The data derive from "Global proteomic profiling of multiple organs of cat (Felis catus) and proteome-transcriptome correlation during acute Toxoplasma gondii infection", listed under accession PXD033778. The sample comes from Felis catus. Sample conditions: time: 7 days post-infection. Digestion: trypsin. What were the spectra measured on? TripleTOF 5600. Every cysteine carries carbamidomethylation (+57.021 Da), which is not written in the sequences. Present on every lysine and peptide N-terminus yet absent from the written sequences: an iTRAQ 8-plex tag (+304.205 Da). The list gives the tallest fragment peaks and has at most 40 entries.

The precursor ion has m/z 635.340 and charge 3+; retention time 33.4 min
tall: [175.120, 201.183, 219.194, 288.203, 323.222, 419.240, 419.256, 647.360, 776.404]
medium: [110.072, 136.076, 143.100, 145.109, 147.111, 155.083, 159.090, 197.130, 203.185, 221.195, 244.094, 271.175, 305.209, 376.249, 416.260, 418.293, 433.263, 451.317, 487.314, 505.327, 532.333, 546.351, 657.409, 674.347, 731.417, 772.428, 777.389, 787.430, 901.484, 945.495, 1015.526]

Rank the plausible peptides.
{"NLDELNEDQLQLR": "fairly confident, 90%"}

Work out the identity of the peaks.
y1 (175.120), y2 (288.203), y3 (416.260), y5 (657.409), y6 (772.428), y7 (901.484), y8 (1015.526), b1 (419.256), b2 (532.333), b3 (647.360), b4 (776.404), y2-NH3 (271.175)